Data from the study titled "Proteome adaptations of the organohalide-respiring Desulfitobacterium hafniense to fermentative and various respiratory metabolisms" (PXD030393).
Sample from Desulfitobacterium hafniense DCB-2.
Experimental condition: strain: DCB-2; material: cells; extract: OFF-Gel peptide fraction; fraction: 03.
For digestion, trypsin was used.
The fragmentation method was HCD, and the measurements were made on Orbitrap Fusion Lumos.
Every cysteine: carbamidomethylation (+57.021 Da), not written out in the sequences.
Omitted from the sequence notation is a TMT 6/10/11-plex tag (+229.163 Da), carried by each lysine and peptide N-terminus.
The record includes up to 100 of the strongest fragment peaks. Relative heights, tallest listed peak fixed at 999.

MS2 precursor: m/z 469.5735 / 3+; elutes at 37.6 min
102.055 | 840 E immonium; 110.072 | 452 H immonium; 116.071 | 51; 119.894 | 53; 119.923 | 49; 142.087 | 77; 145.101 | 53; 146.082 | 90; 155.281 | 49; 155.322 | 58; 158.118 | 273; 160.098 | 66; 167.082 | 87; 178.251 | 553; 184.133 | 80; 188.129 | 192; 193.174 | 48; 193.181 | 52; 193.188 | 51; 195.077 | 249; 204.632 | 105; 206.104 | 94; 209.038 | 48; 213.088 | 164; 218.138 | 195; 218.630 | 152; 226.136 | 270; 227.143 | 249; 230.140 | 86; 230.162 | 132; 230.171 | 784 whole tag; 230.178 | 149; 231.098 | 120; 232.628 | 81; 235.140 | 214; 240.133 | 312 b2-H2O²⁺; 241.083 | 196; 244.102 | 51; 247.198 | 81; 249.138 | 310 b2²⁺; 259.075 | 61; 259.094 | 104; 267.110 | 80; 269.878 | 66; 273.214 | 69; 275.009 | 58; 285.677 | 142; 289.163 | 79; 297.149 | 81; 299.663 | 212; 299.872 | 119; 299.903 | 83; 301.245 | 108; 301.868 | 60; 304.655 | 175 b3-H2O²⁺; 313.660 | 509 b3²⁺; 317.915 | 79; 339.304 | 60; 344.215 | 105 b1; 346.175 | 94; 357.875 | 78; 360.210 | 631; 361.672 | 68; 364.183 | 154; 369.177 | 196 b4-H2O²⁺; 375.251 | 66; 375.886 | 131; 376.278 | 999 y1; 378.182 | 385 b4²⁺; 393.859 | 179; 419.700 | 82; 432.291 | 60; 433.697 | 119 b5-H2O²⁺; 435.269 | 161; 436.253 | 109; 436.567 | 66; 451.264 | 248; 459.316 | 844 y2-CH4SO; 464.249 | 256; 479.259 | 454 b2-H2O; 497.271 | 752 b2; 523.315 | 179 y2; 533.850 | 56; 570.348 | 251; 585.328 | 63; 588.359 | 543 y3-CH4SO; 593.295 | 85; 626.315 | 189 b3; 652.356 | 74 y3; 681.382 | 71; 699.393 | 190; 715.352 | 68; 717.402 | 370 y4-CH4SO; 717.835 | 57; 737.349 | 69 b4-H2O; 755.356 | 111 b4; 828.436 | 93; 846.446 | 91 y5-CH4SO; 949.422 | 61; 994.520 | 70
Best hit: NH(+15.99)EEEM(+15.99)K (0.50)